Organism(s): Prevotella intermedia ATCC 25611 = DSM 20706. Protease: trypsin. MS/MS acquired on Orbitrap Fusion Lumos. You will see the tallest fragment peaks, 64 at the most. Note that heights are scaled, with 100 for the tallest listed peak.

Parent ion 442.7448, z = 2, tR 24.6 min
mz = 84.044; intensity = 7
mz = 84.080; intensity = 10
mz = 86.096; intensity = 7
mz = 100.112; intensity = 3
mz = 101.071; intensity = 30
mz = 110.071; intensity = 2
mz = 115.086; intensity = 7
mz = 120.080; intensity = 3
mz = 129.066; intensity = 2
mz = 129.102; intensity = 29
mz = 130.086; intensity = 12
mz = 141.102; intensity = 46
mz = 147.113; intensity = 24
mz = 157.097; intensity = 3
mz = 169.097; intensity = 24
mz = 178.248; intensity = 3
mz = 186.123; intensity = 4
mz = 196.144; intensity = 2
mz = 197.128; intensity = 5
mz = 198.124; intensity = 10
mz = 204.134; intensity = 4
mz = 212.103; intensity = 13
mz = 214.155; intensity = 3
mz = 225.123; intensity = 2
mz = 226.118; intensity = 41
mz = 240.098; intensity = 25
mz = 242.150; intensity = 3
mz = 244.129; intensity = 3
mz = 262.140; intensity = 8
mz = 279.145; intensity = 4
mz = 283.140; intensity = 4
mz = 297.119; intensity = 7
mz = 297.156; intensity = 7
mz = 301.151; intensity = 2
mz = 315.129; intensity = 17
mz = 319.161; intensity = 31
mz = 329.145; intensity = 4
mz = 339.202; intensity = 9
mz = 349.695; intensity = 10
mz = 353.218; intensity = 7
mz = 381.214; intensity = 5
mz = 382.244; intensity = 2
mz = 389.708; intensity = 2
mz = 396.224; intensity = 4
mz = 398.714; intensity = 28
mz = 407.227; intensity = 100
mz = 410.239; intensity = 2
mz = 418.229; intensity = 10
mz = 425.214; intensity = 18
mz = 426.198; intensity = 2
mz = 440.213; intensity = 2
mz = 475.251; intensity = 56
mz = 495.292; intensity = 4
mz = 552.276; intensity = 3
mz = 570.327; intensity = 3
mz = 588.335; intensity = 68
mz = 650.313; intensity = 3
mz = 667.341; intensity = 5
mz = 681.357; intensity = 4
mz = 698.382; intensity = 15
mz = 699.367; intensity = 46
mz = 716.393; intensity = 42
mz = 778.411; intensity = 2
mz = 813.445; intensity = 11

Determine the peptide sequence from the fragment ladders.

Charge 2+ and m/z 442.7448 put the neutral mass of the precursor at 883.475 Da.

Reading from the C-terminal end, the y series starts at water plus a proton (19.018):
y1 147.113: +128.095 = K
y2 262.140: +115.027 = D
y3 319.161: +57.021 = G
y4 418.229: +99.068 = V
y5 475.251: +57.022 = G
y6 588.335: +113.084 = L/I
y7 716.393: +128.058 = Q
y8 813.445: +97.052 = P
Spacing between the final y ion and MH+: 71.04 = A

b series, N-terminal residue first, counted from a proton (1.007):
b2 169.097: +168.090 = a gap (could be A + P, in either order)
b3 297.156: +128.059 = Q
b4 410.239: +113.083 = L/I

The peptide comes out as APQLGVGDK, calculated mass 883.476 Da. Caveat: nothing in these steps tells L from I.

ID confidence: 0.99
Fragment ions:
  147.113 y1
  262.140 y2
  319.161 y3
  418.229 y4
  475.251 y5
  588.335 y6
  716.393 y7
  813.445 y8
  407.227 y8++
  169.097 b2
  297.156 b3
  410.239 b4
  129.102 y1-H2O
  130.086 y1-NH3
  244.129 y2-H2O
  301.151 y3-H2O
  570.327 y6-H2O
  698.382 y7-H2O
  699.367 y7-NH3
  349.695 y7-H2O++
  398.714 y8-NH3++
  279.145 b3-H2O
  141.102 a2
  382.244 a4
  157.097 int. GV
  198.124 int. PQ-CO
  214.155 int. QL-CO
  226.118 int. PQ
  242.150 int. QL
  329.145 int. GVGD
  339.202 int. PQL
  396.224 int. PQLG
  495.292 int. PQLGV
  84.044 immonium Q-NH3
  84.080 immonium K-NH3
  86.096 immonium L/I
  101.071 immonium Q